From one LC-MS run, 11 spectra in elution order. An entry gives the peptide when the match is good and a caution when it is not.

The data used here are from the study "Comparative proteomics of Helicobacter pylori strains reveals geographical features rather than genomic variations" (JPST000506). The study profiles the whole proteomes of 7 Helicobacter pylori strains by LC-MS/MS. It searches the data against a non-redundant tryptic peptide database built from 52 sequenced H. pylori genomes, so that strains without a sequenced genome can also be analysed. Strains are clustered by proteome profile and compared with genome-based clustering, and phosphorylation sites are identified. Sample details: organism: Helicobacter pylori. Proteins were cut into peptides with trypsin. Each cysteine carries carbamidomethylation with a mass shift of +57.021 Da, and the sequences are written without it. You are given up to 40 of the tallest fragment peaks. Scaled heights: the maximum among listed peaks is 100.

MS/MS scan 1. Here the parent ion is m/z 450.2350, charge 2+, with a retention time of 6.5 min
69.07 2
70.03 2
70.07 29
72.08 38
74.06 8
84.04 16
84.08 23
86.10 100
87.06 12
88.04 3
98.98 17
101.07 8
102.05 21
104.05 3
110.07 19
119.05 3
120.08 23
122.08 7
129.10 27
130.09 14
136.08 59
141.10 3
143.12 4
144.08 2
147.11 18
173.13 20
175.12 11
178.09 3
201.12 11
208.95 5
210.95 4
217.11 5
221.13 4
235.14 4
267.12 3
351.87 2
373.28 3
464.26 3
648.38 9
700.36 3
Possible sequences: not identified

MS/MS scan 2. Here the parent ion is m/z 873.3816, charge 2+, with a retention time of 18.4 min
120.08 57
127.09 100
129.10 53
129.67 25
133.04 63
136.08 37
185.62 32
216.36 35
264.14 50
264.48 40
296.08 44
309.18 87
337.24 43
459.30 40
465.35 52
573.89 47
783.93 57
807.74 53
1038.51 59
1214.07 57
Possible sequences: no reliable match

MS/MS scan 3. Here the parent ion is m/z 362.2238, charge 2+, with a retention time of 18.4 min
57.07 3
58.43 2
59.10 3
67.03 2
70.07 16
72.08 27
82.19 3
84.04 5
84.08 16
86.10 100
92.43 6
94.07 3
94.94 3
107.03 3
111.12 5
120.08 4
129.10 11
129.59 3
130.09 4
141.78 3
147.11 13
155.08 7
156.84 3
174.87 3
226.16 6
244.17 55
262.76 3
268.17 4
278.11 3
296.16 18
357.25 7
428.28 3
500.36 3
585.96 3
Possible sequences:
- [Gln->pyro-Glu]-QALAIPK	0.85
Theoretical neutral mass: 722.4327 Da | Organism: Helicobacter pylori
Fragment assignments:
  70.07 imm. P
  84.04 a1
  84.08 imm. K-NH3
  86.10 imm. L/I
  129.10 y1-H2O
  130.09 y1-NH3
  147.11 y1
  155.08 a2
  226.16 y2-H2O
  244.17 y2
  268.17 a3
  296.16 b3
  357.25 y3
  428.28 y4

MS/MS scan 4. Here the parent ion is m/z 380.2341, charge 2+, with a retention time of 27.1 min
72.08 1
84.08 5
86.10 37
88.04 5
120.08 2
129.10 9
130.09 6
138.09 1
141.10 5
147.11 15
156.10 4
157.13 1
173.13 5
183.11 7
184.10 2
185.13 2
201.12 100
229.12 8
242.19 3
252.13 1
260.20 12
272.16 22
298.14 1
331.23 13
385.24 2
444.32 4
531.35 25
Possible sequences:
- DLSLALK	0.95
Theoretical neutral mass: 758.4538 Da | Organism: Helicobacter pylori
Fragment assignments:
  84.08 imm. K-NH3
  86.10 imm. L/I
  88.04 a1
  129.10 y1-H2O
  130.09 y1-NH3
  147.11 y1
  157.13 int. LA-CO
  185.13 int. LA
  201.12 a2
  229.12 b2
  242.19 y2-H2O
  260.20 y2
  272.16 int. SLA
  298.14 b3-H2O
  331.23 y3
  385.24 int. LSLA
  444.32 y4
  531.35 y5

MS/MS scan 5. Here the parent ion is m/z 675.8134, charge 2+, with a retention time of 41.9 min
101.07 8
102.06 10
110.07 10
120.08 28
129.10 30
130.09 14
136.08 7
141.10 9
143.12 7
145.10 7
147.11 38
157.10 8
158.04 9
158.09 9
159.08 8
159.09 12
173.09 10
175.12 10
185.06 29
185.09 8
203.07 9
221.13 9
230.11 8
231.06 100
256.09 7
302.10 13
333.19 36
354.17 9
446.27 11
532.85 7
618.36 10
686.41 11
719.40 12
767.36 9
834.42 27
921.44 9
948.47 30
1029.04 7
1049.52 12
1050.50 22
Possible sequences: not identified

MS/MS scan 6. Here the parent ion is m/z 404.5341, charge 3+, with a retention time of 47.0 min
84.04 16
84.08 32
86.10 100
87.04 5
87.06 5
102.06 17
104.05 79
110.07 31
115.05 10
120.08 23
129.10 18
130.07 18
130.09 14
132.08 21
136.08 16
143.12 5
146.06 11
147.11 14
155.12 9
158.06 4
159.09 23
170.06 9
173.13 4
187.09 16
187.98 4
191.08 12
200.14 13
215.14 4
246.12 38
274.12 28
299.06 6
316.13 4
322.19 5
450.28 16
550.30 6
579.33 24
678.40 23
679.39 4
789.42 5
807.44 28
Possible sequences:
- MSWEVEFRK	0.95
Theoretical neutral mass: 1210.5805 Da
Fragment assignments:
  84.04 imm. E-H2O
  84.08 imm. K-NH3
  102.06 imm. E
  104.05 imm. M
  120.08 imm. F
  129.10 y1-H2O
  130.09 y1-NH3
  147.11 y1
  159.09 imm. W
  191.08 a2
  450.28 y3
  579.33 y4
  678.40 y5
  679.39 y5 isotope
  789.42 y6-H2O
  807.44 y6

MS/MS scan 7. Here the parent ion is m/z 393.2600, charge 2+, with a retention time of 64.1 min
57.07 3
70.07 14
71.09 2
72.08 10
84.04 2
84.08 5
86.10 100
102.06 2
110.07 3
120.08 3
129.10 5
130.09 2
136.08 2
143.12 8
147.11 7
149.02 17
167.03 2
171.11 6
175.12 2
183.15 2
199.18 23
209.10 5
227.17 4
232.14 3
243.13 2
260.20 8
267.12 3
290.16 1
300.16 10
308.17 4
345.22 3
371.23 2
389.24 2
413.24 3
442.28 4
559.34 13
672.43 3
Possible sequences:
- LLGIEIK	0.95
Theoretical neutral mass: 784.5058 Da | Organism: Helicobacter pylori
Fragment assignments:
  84.04 imm. E-H2O
  84.08 imm. K-NH3
  86.10 imm. L/I
  102.06 imm. E
  129.10 y1-H2O
  130.09 y1-NH3
  143.12 int. LG-CO
  147.11 y1
  171.11 int. LG
  199.18 a2
  227.17 b2
  243.13 int. IE
  260.20 y2
  300.16 int. GIE
  371.23 y3-H2O
  389.24 y3
  413.24 int. LGIE
  559.34 y5
  672.43 y6

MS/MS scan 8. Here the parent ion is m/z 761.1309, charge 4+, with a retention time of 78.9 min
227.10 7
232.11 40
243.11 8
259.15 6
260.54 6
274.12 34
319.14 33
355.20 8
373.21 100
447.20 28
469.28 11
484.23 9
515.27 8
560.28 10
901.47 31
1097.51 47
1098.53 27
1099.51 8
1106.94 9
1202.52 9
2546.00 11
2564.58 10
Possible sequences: unidentified

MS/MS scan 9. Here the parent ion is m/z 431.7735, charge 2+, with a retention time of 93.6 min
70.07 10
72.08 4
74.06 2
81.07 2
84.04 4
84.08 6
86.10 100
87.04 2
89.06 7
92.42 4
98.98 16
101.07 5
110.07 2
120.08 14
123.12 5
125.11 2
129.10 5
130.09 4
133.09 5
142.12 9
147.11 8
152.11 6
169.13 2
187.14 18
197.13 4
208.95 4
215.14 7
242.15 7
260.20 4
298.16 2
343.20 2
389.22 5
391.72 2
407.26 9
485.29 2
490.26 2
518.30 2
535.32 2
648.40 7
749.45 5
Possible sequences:
- LTLQFLK	0.95
Theoretical neutral mass: 861.5324 Da
Fragment assignments:
  74.06 imm. T
  84.04 imm. Q-NH3
  84.08 imm. K-NH3
  86.10 imm. L/I
  101.07 imm. Q
  120.08 imm. F
  129.10 y1-H2O
  130.09 y1-NH3
  147.11 y1
  187.14 a2
  197.13 b2-H2O
  215.14 b2
  242.15 int. LQ
  260.20 y2
  343.20 int. TLQ
  389.22 int. LQF
  407.26 y3
  490.26 int. TLQF
  518.30 y4-NH3
  535.32 y4
  648.40 y5
  749.45 y6

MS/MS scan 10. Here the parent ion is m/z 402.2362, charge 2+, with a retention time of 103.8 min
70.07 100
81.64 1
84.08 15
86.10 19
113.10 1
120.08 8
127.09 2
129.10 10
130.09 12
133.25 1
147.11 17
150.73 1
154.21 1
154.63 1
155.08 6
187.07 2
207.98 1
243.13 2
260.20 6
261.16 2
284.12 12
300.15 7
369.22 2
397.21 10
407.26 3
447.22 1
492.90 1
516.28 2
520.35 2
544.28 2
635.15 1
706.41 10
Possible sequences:
- DAQTKIK	0.70
- PVFAEIK	0.10
Different peptides fit this precursor.
Fragment assignments, taking the likeliest candidate:
  84.08 imm. K-NH3
  86.10 imm. L/I
  129.10 y1-H2O
  130.09 y1-NH3
  147.11 y1
  187.07 b2
  260.20 y2
  516.28 a5
  544.28 b5

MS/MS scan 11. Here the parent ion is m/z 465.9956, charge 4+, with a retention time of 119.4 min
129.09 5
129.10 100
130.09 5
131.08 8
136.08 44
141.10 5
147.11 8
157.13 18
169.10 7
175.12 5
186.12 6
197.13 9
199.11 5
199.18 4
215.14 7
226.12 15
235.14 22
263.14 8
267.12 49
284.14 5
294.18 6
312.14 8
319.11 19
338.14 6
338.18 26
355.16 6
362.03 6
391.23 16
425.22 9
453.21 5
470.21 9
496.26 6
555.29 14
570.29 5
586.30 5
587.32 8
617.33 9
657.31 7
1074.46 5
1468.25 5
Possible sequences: unknown